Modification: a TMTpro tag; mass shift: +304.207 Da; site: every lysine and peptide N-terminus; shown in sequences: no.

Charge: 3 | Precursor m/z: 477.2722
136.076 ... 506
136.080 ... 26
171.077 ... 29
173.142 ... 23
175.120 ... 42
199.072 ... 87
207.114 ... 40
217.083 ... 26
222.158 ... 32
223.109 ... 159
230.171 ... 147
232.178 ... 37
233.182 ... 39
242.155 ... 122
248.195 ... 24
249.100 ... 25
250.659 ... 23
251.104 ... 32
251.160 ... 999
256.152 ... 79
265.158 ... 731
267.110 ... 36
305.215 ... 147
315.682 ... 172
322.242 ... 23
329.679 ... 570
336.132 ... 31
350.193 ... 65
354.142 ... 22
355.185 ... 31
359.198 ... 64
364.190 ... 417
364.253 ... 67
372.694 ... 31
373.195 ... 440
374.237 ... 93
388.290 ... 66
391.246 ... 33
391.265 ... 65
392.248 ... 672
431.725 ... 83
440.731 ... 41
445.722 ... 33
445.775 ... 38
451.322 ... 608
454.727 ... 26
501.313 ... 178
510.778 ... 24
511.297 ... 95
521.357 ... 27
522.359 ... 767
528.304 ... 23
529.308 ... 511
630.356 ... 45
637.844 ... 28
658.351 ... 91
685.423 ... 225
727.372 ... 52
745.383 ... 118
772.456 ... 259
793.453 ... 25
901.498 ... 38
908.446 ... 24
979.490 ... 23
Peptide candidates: {"SHESYAK": 0.99}
Mods: only the fixed ones
Elemental formula: C51[13C]14H102N12[15N]4O19
Precursor mass error: +6.2 ppm
Share of listed intensity explained: 74%
Protein's organism: Mus musculus
Precursor neutral mass: 1428.795 Da
Order taken from the database: none
Identified fragments: 136.076 [Imm-Y] | 199.072 [int ES-H2O] | 217.083 [int ES] | 223.109 [int SY-CO] | 249.100 [int HE-H2O] | 251.104 [int SY] | 256.152 [b2-H2O++] | 265.158 [b2++] | 267.110 [int HE] | 305.215 [intact tag] | 329.679 [b3++] | 336.132 [int HES-H2O] | 354.142 [int HES] | 364.190 [b4-H2O++] | 364.253 [a1] | 373.195 [b4++] | 392.248 [b1] | 445.722 [b5-H2O++] | 451.322 [y1] | 454.727 [b5++] | 501.313 [a2] | 510.778 [y6-H2O++] | 511.297 [b2-H2O] | 522.359 [y2] | 529.308 [b2] | 630.356 [a3] | 658.351 [b3] | 685.423 [y3] | 727.372 [b4-H2O] | 745.383 [b4] | 772.456 [y4] | 901.498 [y5] | 908.446 [b5] | 979.490 [b6]

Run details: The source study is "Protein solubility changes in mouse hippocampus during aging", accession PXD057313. Sample species: Mus musculus. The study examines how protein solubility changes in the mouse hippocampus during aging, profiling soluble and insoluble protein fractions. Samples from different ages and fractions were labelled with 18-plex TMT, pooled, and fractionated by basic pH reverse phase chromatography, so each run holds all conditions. Conditions of this sample: run type: fraction series; material: hippocampus; fraction: 40. Digestion protease: trypsin. Spectra were acquired by HCD fragmentation; the instrument was Orbitrap Exploris 480.